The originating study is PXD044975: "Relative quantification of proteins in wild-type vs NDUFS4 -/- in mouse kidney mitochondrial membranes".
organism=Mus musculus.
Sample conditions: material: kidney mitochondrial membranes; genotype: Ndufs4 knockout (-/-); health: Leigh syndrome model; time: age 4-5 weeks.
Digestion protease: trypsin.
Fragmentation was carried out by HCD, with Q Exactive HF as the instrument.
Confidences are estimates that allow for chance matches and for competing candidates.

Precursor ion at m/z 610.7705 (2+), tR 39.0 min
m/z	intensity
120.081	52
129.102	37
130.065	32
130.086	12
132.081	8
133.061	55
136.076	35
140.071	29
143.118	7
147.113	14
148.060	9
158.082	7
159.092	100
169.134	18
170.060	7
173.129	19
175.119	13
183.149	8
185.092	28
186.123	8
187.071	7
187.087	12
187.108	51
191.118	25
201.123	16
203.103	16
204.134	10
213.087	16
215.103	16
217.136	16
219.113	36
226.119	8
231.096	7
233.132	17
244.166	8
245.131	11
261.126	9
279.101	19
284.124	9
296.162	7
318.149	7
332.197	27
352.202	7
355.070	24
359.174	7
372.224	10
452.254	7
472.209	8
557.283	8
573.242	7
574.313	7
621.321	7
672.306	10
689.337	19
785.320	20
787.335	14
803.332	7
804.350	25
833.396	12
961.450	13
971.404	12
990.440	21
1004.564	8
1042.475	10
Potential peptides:
1. ETWDDRWVN: 99%
Elemental formula: C54H73N15O18 | Intensity explained: 30% | From protein: Sodium/potassium-transporting ATPase subunit alpha-1 (Atp1a1, Q8VDN2) | Position in protein: 888-896 | Measured neutral mass: 1219.526 Da | Termini: one end was not made by the enzyme | Stretches of unproven order: E1-T2, W3-D4, W7-V8
Peak assignments:
| m/z | ion |
|---|---|
| 133.061 | y1 |
| 574.313 | y4 |
| 689.337 | y5 |
| 990.440 | y7 |
| 231.096 | b2 |
| 803.332 | b6 |
| 215.103 | y2-NH3 |
| 557.283 | y4-NH3 |
| 672.306 | y5-NH3 |
| 787.335 | y6-NH3 |
| 213.087 | b2-H2O |
| 785.320 | b6-H2O |
| 971.404 | b7-H2O |
| 203.103 | a2 |
| 573.242 | int(WDDR) |
| 159.092 | immonium W |